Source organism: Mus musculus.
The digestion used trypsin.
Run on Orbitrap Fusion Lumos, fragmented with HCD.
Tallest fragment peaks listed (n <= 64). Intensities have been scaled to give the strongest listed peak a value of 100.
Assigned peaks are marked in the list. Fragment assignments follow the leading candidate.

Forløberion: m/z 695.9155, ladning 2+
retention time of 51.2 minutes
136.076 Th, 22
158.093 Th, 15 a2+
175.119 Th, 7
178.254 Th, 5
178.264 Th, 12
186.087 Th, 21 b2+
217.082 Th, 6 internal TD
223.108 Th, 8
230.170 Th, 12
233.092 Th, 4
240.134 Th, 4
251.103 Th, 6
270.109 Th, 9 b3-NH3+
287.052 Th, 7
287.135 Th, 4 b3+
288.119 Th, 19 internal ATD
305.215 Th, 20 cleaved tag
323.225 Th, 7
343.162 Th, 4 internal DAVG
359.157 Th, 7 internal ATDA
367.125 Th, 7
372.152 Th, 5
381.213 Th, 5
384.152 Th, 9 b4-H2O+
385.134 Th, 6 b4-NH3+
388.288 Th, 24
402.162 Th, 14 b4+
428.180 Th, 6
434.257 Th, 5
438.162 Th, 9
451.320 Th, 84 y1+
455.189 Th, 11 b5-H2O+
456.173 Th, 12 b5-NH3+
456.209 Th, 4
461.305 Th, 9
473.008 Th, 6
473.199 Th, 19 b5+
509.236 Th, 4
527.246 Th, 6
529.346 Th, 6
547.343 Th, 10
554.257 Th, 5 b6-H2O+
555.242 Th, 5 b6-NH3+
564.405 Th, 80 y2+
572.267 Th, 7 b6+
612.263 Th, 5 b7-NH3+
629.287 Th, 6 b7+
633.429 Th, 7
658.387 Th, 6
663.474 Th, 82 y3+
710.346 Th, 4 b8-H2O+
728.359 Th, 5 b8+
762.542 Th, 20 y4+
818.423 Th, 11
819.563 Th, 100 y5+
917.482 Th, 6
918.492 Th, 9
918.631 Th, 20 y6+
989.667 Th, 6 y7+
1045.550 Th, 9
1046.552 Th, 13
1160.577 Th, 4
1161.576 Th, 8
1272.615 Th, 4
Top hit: NATDAVGVVLK(tmtpro) (0.99)
PTMs: a TMTpro tag on K11
Bonds covered: 9 of 10
From protein: Small ribosomal subunit protein mS29 (Dap3, Q9ER88)
Position in protein: 228-238
Observed mass: 1389.816 Da